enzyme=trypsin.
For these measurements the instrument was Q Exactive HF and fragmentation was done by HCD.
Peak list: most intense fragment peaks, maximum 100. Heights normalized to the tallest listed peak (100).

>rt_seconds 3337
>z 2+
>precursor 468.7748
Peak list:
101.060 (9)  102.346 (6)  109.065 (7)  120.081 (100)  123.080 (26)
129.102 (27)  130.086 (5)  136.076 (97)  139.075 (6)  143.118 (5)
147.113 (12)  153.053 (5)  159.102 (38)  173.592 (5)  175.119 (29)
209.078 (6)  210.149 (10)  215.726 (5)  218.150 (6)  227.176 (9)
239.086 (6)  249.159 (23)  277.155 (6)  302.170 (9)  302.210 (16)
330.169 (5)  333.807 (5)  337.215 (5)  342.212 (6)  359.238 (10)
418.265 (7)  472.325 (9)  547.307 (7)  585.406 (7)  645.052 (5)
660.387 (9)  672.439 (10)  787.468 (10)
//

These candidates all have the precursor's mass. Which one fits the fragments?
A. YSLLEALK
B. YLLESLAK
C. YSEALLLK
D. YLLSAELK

Candidate B. How many b and y ions match? 1 for A, 6 for B, 1 for C and 4 for D.

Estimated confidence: near certain
Fragment matches: 147.113: y1 +K, 218.150: y2 +A, 418.265: y4 +SL, 547.307: y5 +E, 660.387: y6 +L, 277.155: b2 +YL, 129.102: y1-H2O, 130.086: y1-NH3, 249.159: a2, 136.076: imm. Y